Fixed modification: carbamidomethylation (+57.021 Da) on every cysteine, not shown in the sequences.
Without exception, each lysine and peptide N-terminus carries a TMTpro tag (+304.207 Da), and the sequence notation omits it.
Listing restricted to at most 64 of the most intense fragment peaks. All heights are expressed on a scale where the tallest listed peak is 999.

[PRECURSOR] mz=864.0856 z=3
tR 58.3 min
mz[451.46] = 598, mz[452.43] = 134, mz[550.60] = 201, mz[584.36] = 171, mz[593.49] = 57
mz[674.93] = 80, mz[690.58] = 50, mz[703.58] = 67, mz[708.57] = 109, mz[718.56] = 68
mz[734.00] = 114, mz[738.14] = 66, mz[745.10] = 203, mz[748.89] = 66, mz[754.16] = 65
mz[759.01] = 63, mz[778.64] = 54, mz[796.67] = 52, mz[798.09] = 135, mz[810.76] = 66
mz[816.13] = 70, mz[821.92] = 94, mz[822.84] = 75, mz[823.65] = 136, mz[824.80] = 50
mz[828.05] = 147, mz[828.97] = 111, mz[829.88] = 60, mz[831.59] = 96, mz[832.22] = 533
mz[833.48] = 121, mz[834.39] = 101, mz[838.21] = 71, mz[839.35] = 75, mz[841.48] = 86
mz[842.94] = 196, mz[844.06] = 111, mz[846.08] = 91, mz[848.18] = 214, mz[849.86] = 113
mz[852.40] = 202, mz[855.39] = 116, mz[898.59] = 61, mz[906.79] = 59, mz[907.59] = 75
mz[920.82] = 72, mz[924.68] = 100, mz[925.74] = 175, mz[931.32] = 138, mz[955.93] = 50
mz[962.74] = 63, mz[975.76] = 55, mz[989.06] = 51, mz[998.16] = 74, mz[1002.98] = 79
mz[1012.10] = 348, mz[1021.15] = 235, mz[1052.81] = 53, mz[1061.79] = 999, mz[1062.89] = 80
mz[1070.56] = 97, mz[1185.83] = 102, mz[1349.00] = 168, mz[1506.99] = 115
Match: FANSCDSVYSACTDGTVK
Est. probability: 99%
Elemental formula: C97[13C]14H174N24[15N]4O38S2 | Calculated mass: 2589.2336 Da | Matched intensity: 43% | Backbone bonds with an ion: 10 of 17 | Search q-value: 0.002 | Source protein: WD repeat-containing protein 89 (WDR89, Q96FK6) | Residues: 78-95 | Organism: Homo sapiens | Precursor neutral mass: 2589.235 Da
Marked peaks:
mz[451.46] = 598 y1, mz[452.43] = 134 unknown, mz[550.60] = 201 y2, mz[584.36] = 171 unknown, mz[593.49] = 57 unknown
mz[674.93] = 80 b9^2, mz[690.58] = 50 y4-H2O, mz[703.58] = 67 y10^2, mz[708.57] = 109 y4, mz[718.56] = 68 b10^2
mz[734.00] = 114 unknown, mz[738.14] = 66 unknown, mz[745.10] = 203 b11-H2O^2, mz[748.89] = 66 unknown, mz[754.16] = 65 b11^2
mz[759.01] = 63 unknown, mz[778.64] = 54 unknown, mz[796.67] = 52 y12^2, mz[798.09] = 135 unknown, mz[810.76] = 66 unknown
mz[816.13] = 70 unknown, mz[821.92] = 94 unknown, mz[822.84] = 75 unknown, mz[823.65] = 136 y5, mz[824.80] = 50 y5+i
mz[828.05] = 147 unknown, mz[828.97] = 111 unknown, mz[829.88] = 60 unknown, mz[831.59] = 96 unknown, mz[832.22] = 533 unknown
mz[833.48] = 121 unknown, mz[834.39] = 101 unknown, mz[838.21] = 71 unknown, mz[839.35] = 75 unknown, mz[841.48] = 86 unknown
mz[842.94] = 196 unknown, mz[844.06] = 111 unknown, mz[846.08] = 91 unknown, mz[848.18] = 214 unknown, mz[849.86] = 113 unknown
mz[852.40] = 202 unknown, mz[855.39] = 116 unknown, mz[898.59] = 61 unknown, mz[906.79] = 59 unknown, mz[907.59] = 75 y6-NH3
mz[920.82] = 72 unknown, mz[924.68] = 100 y6, mz[925.74] = 175 unknown, mz[931.32] = 138 unknown, mz[955.93] = 50 unknown
mz[962.74] = 63 unknown, mz[975.76] = 55 unknown, mz[989.06] = 51 unknown, mz[998.16] = 74 unknown, mz[1002.98] = 79 unknown
mz[1012.10] = 348 b16-H2O^2, mz[1021.15] = 235 b16^2, mz[1052.81] = 53 unknown, mz[1061.79] = 999 b17-H2O^2, mz[1062.89] = 80 unknown
mz[1070.56] = 97 unknown, mz[1185.83] = 102 b8, mz[1349.00] = 168 unknown, mz[1506.99] = 115 b11

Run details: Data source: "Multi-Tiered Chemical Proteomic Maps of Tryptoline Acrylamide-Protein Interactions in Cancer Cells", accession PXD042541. The sample is from Homo sapiens. Conditions of this sample: strain: Ramos; material: cells. Protein cleavage by trypsin. Dissociation method: CID. Fragment tolerance: 0.5 m/z.